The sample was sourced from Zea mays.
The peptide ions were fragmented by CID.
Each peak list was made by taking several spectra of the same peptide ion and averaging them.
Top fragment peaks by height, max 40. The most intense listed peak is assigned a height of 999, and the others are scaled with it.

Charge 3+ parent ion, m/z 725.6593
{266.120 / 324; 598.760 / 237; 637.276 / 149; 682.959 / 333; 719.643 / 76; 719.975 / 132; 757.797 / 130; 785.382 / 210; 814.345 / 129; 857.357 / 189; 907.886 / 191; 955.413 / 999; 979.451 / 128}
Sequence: AGHPVSLSDDC(+57.02)GGHSHSDAIR
Reliability: good, 90%
Modifications: carbamidomethylation on C11
Chemical formula: C87H135N31O33S
Intensity explained: 86%
Cleavages seen: 6 of 20
Order not shown by the fragments: A1-G2, P4-V5, S6-D10, C11-G12, G13-H14, S15-R21
Fragment annotation:
266.12 b3
598.76 b12²⁺
637.28 y18³⁺
682.96 y19³⁺
719.64 parent-H2O³⁺
719.98 parent-NH3³⁺
785.38 y7
857.36 y16²⁺
955.41 y18²⁺
979.45 b10